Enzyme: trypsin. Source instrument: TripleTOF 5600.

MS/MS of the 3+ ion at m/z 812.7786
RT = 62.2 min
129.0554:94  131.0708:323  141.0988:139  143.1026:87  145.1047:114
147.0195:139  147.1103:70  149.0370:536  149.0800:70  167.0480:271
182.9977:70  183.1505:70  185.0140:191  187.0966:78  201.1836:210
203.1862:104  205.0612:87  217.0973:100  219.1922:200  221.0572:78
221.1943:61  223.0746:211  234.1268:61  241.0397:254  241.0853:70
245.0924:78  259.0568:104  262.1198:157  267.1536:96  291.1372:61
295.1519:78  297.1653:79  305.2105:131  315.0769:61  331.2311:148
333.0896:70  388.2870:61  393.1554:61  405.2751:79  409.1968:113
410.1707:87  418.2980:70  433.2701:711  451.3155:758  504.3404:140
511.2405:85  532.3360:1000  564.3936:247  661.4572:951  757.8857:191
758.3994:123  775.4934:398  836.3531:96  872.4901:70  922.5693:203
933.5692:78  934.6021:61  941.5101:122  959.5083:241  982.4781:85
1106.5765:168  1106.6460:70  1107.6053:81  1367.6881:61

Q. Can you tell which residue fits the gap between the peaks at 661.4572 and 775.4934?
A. The peaks are 114.0362 apart, matching asparagine (N) with residue mass 114.0429.

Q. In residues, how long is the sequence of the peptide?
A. Length: 15 residues.

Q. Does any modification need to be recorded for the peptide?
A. Yes, the peptide bears an iTRAQ 8-plex tag on the N-terminus and an iTRAQ 8-plex tag on K15.

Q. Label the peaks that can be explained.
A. 451.3155 y(1), 564.3936 y(2), 661.4572 y(3), 331.2311 y(3) 2+, 775.4934 y(4), 922.5693 y(5), 433.2701 b(1), 532.3360 b(2), 872.4901 b(5), 959.5083 b(6), 1106.5765 b(7), 1367.6881 b(9), 941.5101 b(6)-H2O, 405.2751 a(1), 504.3404 a(2), 262.1198 internal FN, 305.2105 whole tag

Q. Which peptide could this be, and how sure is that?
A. (+304.21)-QVPNESFFNFFNPLK(+304.21), probability 0.99

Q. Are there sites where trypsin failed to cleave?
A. The peptide contains none.

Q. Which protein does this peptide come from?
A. Nucleosome assembly protein 1-like 4 (NAP1L4, Q99733), residues 283 to 297.

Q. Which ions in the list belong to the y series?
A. y1, y2, y3, y4 and y5.

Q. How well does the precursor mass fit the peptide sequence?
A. By calculation the m/z is 812.7772, which means an error of +1.7 ppm.